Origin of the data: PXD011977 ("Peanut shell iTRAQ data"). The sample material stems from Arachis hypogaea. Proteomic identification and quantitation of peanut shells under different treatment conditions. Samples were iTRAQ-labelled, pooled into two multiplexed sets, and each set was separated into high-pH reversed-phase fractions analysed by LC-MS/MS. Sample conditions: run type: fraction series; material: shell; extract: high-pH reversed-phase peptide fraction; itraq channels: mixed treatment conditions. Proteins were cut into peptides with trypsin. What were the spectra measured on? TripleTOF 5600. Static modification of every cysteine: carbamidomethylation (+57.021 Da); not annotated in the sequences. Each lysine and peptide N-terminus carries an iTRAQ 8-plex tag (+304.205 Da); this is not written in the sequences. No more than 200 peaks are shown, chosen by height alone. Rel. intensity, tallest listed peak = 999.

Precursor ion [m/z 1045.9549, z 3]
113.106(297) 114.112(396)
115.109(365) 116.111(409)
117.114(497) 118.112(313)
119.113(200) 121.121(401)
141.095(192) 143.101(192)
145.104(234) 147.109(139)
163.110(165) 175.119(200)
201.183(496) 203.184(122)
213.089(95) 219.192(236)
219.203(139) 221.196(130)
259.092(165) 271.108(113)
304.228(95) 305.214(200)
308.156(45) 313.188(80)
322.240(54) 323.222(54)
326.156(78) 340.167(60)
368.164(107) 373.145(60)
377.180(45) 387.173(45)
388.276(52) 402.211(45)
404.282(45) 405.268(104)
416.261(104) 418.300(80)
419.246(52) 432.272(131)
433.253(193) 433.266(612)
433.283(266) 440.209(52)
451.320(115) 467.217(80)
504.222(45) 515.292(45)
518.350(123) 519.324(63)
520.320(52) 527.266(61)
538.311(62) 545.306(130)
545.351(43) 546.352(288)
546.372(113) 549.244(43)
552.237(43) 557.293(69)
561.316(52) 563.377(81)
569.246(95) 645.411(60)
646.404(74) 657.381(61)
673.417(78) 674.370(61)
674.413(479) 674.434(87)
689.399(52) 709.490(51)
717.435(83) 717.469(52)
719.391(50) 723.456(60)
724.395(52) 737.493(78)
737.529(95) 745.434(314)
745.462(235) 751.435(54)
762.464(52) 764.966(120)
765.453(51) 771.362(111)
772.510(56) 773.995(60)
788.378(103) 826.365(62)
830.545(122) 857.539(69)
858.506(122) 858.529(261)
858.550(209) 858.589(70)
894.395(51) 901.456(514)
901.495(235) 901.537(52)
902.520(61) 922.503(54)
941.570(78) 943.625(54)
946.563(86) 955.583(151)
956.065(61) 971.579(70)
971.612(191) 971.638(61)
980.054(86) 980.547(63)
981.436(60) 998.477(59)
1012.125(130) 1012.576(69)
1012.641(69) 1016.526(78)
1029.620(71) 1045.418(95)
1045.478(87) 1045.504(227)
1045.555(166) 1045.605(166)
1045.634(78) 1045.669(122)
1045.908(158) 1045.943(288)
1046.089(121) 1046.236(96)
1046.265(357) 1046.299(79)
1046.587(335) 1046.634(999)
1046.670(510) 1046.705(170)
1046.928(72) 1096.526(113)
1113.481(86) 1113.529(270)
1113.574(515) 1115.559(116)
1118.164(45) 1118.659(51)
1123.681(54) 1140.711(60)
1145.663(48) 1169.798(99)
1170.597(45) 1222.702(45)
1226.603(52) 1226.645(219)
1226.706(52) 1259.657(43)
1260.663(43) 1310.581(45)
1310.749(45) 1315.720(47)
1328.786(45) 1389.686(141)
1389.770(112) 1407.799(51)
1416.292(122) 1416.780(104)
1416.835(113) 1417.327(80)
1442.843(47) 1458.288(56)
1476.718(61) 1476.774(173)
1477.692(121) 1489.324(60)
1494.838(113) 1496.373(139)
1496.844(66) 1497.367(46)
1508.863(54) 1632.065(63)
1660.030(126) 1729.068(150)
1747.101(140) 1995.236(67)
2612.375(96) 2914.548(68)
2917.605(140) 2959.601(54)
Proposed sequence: KKFETLSYLPDLNEEQLR (confident, 99%)
Modified residues: only the fixed ones
Chemical formula: C121[13C]21H231N34[15N]3O41
Calculated monoisotopic mass: 3134.7744 Da
Share of listed intensity explained: 28%
Bond coverage: 12 of 17
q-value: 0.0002
Species: Arachis hypogaea
Measured neutral mass: 3134.843 Da
Annotated peaks:
mz,ion
1113.574,y9
901.456,y7
117.114,tag reporter
116.111,tag reporter
121.121,tag reporter
114.112,tag reporter
115.109,tag reporter
118.112,tag reporter
113.106,tag reporter
1226.645,y10
305.214,whole tag
119.113,tag reporter
175.119,y1
955.583,b8^2+
1729.068,b7-H2O
1389.686,y11
1747.101,b7
545.306,y4
1012.125,b9^2+
1660.030,b6
830.545,b6^2+
1416.292,b16-NH3^2+
1096.526,y9-NH3
771.362,y6-NH3
416.261,y3
788.378,y6
1169.798,b2
946.563,b8-H2O^2+
1632.065,a6
1476.718,y12
723.456,b4^2+
773.995,b5^2+
998.477,y8-H2O
1118.659,b11^2+ isotope
1222.702,b13-H2O^2+
1118.164,b11^2+